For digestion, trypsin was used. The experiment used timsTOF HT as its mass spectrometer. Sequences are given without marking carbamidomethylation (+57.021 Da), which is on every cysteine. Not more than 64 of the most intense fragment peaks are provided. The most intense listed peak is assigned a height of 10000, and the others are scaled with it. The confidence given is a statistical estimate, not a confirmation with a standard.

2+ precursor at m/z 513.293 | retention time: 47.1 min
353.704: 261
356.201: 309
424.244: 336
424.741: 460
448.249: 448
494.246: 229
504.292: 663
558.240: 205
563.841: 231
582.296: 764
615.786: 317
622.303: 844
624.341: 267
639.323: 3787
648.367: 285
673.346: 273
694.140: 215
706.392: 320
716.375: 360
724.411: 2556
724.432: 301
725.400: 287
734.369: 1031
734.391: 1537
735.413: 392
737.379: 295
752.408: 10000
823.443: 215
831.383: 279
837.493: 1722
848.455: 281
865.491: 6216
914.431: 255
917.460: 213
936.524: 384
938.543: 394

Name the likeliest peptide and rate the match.
QARPEGILAA
Posterior probability: 0.99

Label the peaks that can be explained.
b3 356.201, b8-18^2 424.244, b8-17^2 424.741, parent-18^2 504.292, b5 582.296, b6-17 622.303, b6 639.323, a7 724.411, b7-18 734.391, b7 752.408, a8 837.493, b8-17 848.455, b8 865.491, b9 936.524

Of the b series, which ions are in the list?
b3, b5, b6, b7, b8 and b9.